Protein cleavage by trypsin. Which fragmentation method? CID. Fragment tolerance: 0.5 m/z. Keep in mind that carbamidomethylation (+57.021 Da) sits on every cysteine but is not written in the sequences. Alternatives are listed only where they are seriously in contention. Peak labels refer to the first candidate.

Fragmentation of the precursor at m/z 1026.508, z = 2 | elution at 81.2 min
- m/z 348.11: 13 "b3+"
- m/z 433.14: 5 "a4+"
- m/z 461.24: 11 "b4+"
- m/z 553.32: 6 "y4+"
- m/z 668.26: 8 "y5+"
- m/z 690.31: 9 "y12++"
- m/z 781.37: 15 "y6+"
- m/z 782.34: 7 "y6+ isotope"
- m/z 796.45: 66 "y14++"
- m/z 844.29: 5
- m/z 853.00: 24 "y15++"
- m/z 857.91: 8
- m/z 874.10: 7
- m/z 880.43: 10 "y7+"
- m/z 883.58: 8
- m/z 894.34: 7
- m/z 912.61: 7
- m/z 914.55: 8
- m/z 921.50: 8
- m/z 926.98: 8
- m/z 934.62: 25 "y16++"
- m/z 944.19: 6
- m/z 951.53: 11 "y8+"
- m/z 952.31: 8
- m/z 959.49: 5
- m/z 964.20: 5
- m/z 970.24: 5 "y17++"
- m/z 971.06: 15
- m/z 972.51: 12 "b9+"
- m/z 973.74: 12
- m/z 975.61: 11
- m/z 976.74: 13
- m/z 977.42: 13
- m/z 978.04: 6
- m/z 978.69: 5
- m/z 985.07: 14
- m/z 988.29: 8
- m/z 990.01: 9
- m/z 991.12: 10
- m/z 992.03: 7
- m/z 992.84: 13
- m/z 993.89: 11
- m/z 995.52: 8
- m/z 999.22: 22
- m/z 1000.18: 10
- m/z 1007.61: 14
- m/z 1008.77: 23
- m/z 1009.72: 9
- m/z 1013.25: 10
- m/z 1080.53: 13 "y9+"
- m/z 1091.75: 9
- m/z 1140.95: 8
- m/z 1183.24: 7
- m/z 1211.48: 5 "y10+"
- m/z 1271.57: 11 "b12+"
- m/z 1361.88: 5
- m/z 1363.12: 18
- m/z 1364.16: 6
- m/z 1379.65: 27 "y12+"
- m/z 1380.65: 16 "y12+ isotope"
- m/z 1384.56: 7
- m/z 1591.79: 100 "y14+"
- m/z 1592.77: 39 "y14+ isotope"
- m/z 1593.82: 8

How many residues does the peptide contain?
The peptide is 18 residues long.

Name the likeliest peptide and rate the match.
  IAYLPDPAMEAVLDQYSR 0.99

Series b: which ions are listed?
b3, b4, b9 and b12.

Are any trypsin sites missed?
No.

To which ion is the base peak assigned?
The peak at m/z 1591.79 is the ion y14+, which here means the last 14 residues (PDPAMEAVLDQYSR), charge 1+.

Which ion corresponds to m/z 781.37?
The peak at m/z 781.37 is the ion y6+, which here means the last 6 residues (LDQYSR), charge 1+.